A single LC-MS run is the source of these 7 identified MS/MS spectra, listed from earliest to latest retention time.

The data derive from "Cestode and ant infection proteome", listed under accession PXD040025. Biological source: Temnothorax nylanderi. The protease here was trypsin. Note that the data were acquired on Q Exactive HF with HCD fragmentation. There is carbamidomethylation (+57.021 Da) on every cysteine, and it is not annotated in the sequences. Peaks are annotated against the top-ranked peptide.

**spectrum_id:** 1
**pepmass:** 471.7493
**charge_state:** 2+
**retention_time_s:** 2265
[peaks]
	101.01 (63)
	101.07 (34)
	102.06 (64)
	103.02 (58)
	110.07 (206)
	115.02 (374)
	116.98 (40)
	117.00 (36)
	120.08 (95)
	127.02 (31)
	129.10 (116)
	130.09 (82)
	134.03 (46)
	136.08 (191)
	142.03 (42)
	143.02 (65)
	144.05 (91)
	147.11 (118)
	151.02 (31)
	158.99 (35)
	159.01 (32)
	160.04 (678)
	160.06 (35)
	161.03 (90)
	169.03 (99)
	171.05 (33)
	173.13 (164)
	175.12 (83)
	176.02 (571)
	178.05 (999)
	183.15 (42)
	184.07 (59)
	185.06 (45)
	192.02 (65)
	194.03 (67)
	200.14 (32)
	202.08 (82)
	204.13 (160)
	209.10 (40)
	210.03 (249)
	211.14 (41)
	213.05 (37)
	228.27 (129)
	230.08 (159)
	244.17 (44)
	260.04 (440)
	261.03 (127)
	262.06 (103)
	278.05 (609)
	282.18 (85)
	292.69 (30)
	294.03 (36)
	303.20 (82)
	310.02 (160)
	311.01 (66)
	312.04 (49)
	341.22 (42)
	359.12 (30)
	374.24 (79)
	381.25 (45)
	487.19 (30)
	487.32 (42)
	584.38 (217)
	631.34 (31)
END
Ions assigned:
  147.11 y1
  204.13 y2
  303.20 y3
  374.24 y4
  487.32 y5
  244.17 y5^2+
  584.38 y6
  292.69 y6^2+
  230.08 b2
  359.12 b3
  129.10 y1-H2O
  130.09 y1-NH3
  213.05 b2-NH3
  202.08 a2
  102.06 E immonium
Call: NDEPLAVGK (90%)
Calculated monoisotopic mass: 941.4818 Da
Share of listed intensity explained: 16%
Cleavages seen: 7 of 8
Order taken from the database: N1-D2

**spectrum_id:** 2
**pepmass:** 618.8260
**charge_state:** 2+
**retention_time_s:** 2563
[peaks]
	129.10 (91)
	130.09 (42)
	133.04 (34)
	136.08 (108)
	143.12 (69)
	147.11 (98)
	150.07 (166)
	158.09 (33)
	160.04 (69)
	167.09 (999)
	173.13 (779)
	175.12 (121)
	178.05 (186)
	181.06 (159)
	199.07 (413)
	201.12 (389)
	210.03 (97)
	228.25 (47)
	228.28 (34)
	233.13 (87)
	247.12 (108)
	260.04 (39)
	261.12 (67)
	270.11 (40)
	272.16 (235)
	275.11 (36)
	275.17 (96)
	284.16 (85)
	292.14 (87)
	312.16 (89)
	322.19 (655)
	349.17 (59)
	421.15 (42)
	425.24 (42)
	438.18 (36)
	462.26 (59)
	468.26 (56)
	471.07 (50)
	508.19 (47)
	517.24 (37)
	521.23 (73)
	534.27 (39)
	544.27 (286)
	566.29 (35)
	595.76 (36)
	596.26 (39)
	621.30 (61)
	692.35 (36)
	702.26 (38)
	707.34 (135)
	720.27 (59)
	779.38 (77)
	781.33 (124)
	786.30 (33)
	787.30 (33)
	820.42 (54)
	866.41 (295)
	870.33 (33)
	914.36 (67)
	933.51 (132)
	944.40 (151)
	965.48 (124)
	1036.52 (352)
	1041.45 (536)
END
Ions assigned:
  147.11 y1
  349.17 y3
  462.26 y4
  692.35 y6
  779.38 y7
  866.41 y8
  965.48 y9
  1036.52 y10
  201.12 b2
  272.16 b3
  129.10 y1-H2O
  130.09 y1-NH3
  173.13 a2
Call: TVAVSSTELSDK (90%)
Calculated monoisotopic mass: 1235.6245 Da
Share of listed intensity explained: 30%
Cleavages seen: 8 of 11
Order taken from the database: T1-V2, T7-E8, S10-D11

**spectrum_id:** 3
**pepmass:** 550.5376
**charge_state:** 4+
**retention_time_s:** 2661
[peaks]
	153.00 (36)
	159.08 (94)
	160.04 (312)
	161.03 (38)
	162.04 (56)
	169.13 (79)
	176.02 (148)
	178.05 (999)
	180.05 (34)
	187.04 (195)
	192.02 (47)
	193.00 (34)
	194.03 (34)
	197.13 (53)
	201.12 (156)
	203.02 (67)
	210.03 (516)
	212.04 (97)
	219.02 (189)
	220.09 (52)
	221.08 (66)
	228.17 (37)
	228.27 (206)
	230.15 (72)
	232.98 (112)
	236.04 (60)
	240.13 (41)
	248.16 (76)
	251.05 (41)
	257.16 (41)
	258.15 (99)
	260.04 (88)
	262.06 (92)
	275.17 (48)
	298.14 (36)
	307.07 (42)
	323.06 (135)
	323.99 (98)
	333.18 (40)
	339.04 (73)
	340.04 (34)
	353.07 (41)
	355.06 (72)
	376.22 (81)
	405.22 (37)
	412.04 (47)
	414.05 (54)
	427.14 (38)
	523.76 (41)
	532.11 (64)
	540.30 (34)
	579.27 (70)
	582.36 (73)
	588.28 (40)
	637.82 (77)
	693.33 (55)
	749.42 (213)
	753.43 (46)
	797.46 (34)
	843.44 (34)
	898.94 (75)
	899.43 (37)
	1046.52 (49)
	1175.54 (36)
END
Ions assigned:
  275.17 y2
  376.22 y3
  749.42 y6
  1046.52 y8
  523.76 y8^2+
  1175.54 y9
  588.28 y9^2+
  637.82 y10^2+
  159.08 b2
  258.15 b3
  582.36 b6
  797.46 b8
  257.16 y2-H2O
  579.27 y9-H2O^2+
  693.33 y11-NH3^2+
  898.94 y15-NH3^2+
  240.13 b3-H2O
  230.15 a3
Call: ASVKPVTNQVECHPYLTQK (99%)
Calculated monoisotopic mass: 2198.1154 Da
Share of listed intensity explained: 20%
Cleavages seen: 10 of 18
Source protein: NADP-dependent oxidoreductase domain-containing protein (DBV15_00782, A0A4S2KPW6)
Order taken from the database: A1-S2, K4-V6, T7-N8, C12-H13, P14-L16, Q18-K19

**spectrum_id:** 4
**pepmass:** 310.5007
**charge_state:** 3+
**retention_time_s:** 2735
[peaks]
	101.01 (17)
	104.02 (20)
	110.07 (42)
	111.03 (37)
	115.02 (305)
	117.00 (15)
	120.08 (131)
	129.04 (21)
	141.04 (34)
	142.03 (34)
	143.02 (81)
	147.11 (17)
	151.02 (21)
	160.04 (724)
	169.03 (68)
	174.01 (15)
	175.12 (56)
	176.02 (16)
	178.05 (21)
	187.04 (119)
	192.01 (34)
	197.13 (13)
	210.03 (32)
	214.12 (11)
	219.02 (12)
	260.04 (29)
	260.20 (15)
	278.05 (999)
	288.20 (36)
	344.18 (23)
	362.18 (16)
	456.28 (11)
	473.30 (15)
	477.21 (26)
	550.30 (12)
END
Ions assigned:
  175.12 y1
  288.20 y2
  550.30 y4
  344.18 y5^2+
  362.18 b3-H2O
  477.21 b4-H2O
  110.07 H immonium
  120.08 F immonium
Call: EIHDFIR (90%)
Calculated monoisotopic mass: 928.4767 Da
Share of listed intensity explained: 11%
Cleavages seen: 4 of 6
Order taken from the database: E1-I2, D4-F5

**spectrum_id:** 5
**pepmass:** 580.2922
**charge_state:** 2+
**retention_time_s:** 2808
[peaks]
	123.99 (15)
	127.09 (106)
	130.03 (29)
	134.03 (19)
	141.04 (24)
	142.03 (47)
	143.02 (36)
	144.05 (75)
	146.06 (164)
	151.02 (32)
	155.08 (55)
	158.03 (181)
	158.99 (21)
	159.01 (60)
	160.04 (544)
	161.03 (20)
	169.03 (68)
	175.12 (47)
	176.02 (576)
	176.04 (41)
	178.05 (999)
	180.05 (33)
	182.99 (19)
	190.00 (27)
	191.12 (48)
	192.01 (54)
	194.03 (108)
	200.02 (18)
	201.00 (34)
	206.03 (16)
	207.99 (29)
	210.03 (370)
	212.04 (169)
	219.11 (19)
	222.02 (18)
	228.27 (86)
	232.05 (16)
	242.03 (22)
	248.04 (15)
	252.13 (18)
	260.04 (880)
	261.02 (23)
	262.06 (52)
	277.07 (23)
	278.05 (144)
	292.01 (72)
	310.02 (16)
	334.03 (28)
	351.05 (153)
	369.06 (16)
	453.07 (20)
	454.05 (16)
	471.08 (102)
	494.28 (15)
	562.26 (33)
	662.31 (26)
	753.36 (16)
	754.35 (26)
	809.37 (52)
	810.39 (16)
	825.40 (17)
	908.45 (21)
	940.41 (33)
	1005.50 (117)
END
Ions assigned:
  175.12 y1
  662.31 y5
  809.37 y6
  908.45 y7
  1005.50 y8
  155.08 b2
  252.13 b3
  127.09 a2
Call: GPPVFTEQER (90%)
Calculated monoisotopic mass: 1158.5669 Da
Share of listed intensity explained: 7%
Cleavages seen: 5 of 9
Order taken from the database: G1-P2, T6-E9

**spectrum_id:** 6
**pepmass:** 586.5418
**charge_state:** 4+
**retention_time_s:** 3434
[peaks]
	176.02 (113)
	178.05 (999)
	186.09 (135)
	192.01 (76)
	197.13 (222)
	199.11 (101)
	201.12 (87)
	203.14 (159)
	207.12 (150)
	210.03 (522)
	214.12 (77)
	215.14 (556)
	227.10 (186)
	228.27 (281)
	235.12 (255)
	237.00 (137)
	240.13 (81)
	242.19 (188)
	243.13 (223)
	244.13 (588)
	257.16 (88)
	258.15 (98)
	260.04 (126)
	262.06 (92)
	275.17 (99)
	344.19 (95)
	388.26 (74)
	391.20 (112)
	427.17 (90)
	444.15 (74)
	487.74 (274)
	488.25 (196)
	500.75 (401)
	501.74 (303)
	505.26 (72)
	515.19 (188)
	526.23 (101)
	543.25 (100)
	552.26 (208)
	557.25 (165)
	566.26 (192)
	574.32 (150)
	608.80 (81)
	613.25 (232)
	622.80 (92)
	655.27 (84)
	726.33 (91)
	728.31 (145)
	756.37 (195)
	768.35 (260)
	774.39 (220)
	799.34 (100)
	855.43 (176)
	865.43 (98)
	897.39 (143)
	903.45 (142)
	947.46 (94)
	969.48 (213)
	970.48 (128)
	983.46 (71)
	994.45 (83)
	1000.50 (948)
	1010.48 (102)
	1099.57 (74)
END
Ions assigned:
  275.17 y2
  388.26 y3
  574.32 y5
  774.39 y7
  903.45 y8
  1000.50 y9
  500.75 y9^2+
  1099.57 y10
  488.25 y13^3+
  243.13 b2
  768.35 b7
  1010.48 b9
  622.80 b11^2+
  257.16 y2-H2O
  258.15 y2-NH3
  983.46 y9-NH3
  215.14 a2
  613.25 internal-PEAEGE
Call: LESDSHVIEPHVPEAEGEIQK (99%)
Calculated monoisotopic mass: 2342.1390 Da
Share of listed intensity explained: 33%
Cleavages seen: 11 of 20
Order taken from the database: L1-E2, S3-V7, P10-H11, A15-E16, G17-E18, Q20-K21

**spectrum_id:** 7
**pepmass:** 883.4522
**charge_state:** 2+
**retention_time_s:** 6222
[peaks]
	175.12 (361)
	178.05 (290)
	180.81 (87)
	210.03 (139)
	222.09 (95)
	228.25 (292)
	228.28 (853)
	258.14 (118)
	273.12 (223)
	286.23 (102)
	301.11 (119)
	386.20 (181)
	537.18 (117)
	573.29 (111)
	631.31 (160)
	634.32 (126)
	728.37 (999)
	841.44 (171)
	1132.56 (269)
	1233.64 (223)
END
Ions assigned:
  175.12 y1
  631.31 y5
  728.37 y6
  841.44 y7
  1132.56 y9
  1233.64 y10
  273.12 b3
  386.20 b4
  634.32 b6
Call: SANLFTYQIPPPFDR (99%)
Calculated monoisotopic mass: 1764.8835 Da
Share of listed intensity explained: 54%
Cleavages seen: 8 of 14
Order taken from the database: S1-N3, Y7-Q8, P11-D14